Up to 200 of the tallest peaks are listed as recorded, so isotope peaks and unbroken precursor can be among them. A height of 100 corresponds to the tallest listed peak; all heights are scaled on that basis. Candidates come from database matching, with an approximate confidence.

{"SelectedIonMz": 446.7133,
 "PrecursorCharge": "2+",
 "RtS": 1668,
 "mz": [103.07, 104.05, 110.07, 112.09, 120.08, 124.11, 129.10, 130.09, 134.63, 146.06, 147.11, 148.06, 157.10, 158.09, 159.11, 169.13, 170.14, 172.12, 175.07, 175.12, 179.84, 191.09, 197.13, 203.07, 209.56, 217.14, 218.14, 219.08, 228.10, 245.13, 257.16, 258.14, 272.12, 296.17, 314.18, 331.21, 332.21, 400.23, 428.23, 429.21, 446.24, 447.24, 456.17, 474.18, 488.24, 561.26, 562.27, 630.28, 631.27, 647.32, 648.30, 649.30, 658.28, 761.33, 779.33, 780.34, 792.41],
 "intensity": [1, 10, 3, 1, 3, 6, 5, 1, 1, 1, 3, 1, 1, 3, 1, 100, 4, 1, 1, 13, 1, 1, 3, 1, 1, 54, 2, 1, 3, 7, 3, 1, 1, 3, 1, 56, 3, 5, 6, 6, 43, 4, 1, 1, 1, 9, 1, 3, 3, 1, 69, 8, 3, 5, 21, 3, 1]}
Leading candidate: IMSEQER (near certain)
Modified residues: none | Monoisotopic mass: 891.4120 Da | Error: +0.0 ppm | Matched intensity: 44% | Bond coverage: 4 of 6 | Precursor neutral mass: 891.412 Da | Stretches of unproven order: E4-E6
Marked peaks: 104.05 -> immonium M | 112.09 -> immonium R-NH3 | 158.09 -> y1-NH3 | 175.12 -> y1 | 191.09 -> int MS-CO | 217.14 -> a2 | 218.14 -> a2 isotope | 219.08 -> int MS | 245.13 -> b2 | 474.18 -> int SEQE | 561.26 -> y4 | 562.27 -> y4 isotope | 630.28 -> y5-H2O | 631.27 -> y5-NH3 | 648.30 -> y5 | 649.30 -> y5 isotope | 761.33 -> y6-H2O | 779.33 -> y6 | 780.34 -> y6 isotope

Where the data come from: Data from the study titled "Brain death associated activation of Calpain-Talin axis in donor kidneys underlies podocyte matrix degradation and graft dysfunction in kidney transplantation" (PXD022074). Species: Homo sapiens. Sample conditions: run type: fraction series; material: kidney cortex biopsy, pooled; fraction: gel slice 15. The peptides come from proteins digested with trypsin. MS used: Q Exactive HF.